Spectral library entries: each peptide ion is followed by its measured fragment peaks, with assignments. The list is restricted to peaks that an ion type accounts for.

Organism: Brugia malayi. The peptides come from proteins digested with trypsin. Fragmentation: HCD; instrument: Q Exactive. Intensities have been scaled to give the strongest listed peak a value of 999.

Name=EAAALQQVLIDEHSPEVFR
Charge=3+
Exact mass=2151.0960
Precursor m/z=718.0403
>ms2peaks
1115.501   337 <y9>
1000.477   239 <y8>
905.471   985 <y15^2>
871.435   281 <y7>
848.931   716 <y14^2>
840.415   231 <y14-NH3^2>
785.400   396 <y13^2+i>
784.901   292 <y13^2>
720.870   654 <y12^2>
647.344   744 <y5>
343.159   211 <b4>
325.149   653 <b4-H2O>
272.123   275 <b3>
267.107   270 <internal-EH>
254.112   796 <b3-H2O>
242.148   286 <internal-LQ>
201.086   664 <b2>
183.076   339 <b2-H2O>
175.118   812 <y1>
173.091   957 <a2>
120.080   317 <immonium F>
110.071   999 <immonium H>
102.055   205 <a1>
101.071   211 <immonium Q>
//
Reliability: 99%

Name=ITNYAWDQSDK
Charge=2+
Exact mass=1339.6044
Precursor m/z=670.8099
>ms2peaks
1227.518   277 <y10>
1126.475   710 <y9>
1012.435   477 <y8>
849.370   999 <y7>
778.334   891 <y6>
662.299   109 <prec-NH3^2>
592.255   542 <y5>
477.228   265 <y4>
460.203   330 <y4-NH3>
349.170   306 <y3>
349.151   146 <internal-NYA>
329.180   250 <b3>
311.170   256 <b3-H2O>
302.112   199 <internal-WD>
278.113   334 <internal-NY>
262.139   300 <y2>
258.123   86 <internal-AW>
250.117   515 <internal-NY-CO>
244.092   103 <internal-DQ>
216.097   636 <internal-TN>
215.138   624 <b2>
197.128   177 <b2-H2O>
187.143   735 <a2>
159.091   555 <immonium W>
147.112   265 <y1>
136.075   522 <immonium Y>
130.086   197 <y1-NH3>
129.102   325 <y1-H2O>
//
Reliability: 99%

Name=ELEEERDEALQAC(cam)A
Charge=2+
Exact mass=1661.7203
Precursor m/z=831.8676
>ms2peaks
1413.645   381 <b12>
1385.651   122 <a12>
1342.602   332 <b11>
1324.589   98 <b11-H2O>
1314.610   80 <a11>
1214.549   466 <b10>
1196.530   95 <b10-H2O>
1186.555   126 <a10>
1101.465   330 <b9>
1083.458   230 <b9-H2O>
1030.427   196 <b8>
1012.417   122 <b8-H2O>
901.384   76 <b7>
707.324   219 <b12^2>
671.806   159 <b11^2>
449.180   252 <y4>
431.169   174 <y4-H2O>
360.133   95 <internal-QAC(cam)>
321.121   437 <y3>
313.186   83 <internal-ALQ>
259.091   108 <internal-EE>
250.085   999 <y2>
243.133   115 <b2>
242.149   93 <internal-LQ>
241.081   88 <internal-EE-H2O>
232.074   655 <y2-H2O>
225.123   81 <b2-H2O>
215.138   284 <a2>
133.043   496 <immonium C(cam)>
102.055   102 <a1>
101.071   175 <immonium Q>
//
Reliability: 99%

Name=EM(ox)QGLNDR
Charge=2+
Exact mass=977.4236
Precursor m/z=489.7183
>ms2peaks
702.350   519 <y6>
685.323   360 <y6-NH3>
574.291   999 <y5>
517.269   137 <y4>
444.153   328 <b4-H2O>
404.187   660 <y3>
387.163   127 <y3-NH3>
290.145   122 <y2>
277.084   94 <b2>
259.073   579 <b2-H2O>
213.086   149 <b2-CH4SO>
175.118   981 <y1>
158.092   121 <y1-NH3>
112.087   111 <immonium R-NH3>
102.055   106 <a1>
101.071   122 <immonium Q>
//
Reliability: 99%

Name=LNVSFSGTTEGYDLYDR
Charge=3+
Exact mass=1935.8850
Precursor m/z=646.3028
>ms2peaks
1030.436   196 <y8>
901.398   451 <y7>
844.376   165 <y6>
681.315   406 <y5>
566.289   398 <y4>
453.206   272 <y3>
228.133   583 <b2>
175.118   481 <y1>
136.075   999 <immonium Y>
120.080   374 <immonium F>
102.055   157 <immonium E>
//
Reliability: 99%

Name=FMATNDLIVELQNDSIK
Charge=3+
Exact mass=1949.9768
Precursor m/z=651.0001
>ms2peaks
1045.550   591 <y9>
946.477   999 <y8>
906.436   238 <b8>
817.437   859 <y7>
793.351   655 <b7>
776.324   193 <b7-NH3>
704.355   761 <y6>
680.268   228 <b6>
576.298   610 <y5>
523.279   302 <y9^2>
402.159   235 <internal-ATND>
279.114   351 <b2>
260.196   183 <y2>
251.120   284 <a2>
242.149   209 <internal-LQ>
230.076   245 <internal-ND>
229.117   315 <internal-DL>
147.112   252 <y1>
130.086   275 <y1-NH3>
120.080   926 <immonium F>
102.055   188 <immonium E>
//
Reliability: 99%